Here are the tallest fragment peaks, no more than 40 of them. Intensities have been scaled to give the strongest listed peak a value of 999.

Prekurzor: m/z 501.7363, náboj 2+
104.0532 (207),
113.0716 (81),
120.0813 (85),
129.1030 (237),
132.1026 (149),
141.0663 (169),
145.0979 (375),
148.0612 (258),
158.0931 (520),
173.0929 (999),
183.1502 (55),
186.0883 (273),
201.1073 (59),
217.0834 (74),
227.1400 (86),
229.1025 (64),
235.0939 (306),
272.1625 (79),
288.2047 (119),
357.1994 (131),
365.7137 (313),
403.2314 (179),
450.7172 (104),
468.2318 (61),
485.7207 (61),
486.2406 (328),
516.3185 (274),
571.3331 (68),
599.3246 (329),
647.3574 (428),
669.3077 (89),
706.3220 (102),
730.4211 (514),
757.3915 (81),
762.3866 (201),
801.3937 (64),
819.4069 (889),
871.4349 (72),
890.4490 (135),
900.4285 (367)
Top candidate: MDKFFVSE
Confidence in the match: moderate, 75%
Peak identities: y1 at 148.0612 | y2 at 235.0939 | y7 at 871.4349 | b5 at 669.3077 | y2-18 at 217.0834 | imm(M) at 104.0532 | imm(F) at 120.0813

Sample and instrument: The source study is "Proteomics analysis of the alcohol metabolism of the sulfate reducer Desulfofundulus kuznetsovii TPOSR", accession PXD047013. The sample is from Desulfofundulus sp. TPOSR. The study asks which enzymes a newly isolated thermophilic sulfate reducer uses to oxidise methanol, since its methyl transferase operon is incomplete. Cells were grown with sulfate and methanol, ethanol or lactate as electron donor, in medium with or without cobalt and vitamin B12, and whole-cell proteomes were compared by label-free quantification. Sample conditions: strain: TPOSR (DSM 110707); genome: GCF_011393055.1; material: cells; time: mid-exponential phase. The proteins had been digested by trypsin. MS instrument: Orbitrap Exploris 480 | fragmentation: HCD.